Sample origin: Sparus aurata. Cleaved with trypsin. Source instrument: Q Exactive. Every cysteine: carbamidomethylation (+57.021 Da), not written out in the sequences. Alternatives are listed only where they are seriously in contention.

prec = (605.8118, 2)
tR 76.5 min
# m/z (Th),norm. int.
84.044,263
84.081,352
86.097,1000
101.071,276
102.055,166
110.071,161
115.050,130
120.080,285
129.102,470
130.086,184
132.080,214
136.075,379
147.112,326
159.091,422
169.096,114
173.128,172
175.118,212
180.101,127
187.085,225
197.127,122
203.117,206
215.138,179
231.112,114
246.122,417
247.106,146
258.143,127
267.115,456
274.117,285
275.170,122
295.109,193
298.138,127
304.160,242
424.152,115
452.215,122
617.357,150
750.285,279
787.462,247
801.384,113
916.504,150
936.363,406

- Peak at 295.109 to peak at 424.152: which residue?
  Gap 129.043: glutamate (E), residue mass 129.043.

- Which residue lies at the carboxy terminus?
  K (lysine).

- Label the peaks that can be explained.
  84.044: Imm-E-H2O; 84.081: Imm-K-NH3; 86.097: Imm-L/I; 101.071: Imm-Q; 102.055: Imm-E; 120.080: Imm-F; 129.102: y(1)-H2O; 130.086: y(1)-NH3; 147.112: y(1); 231.112: b(2)-CH4SO; 258.143: y(2)-NH3; 267.115: a(2); 275.170: y(2); 295.109: b(2); 424.152: b(3); 617.357: y(5); 787.462: y(7); 916.504: y(8)

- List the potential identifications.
  #1 M(+15.99)FEGLTLQQK | very high

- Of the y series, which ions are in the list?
  y1, y2, y5, y7 and y8.

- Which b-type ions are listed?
  b2 and b3.

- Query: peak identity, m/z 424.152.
  Ion b(3) is the peak at m/z 424.152: the first 3 residues (MFE), charge 1+.

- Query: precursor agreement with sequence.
  From the calculated m/z, 605.8105, an error of +2.2 ppm follows.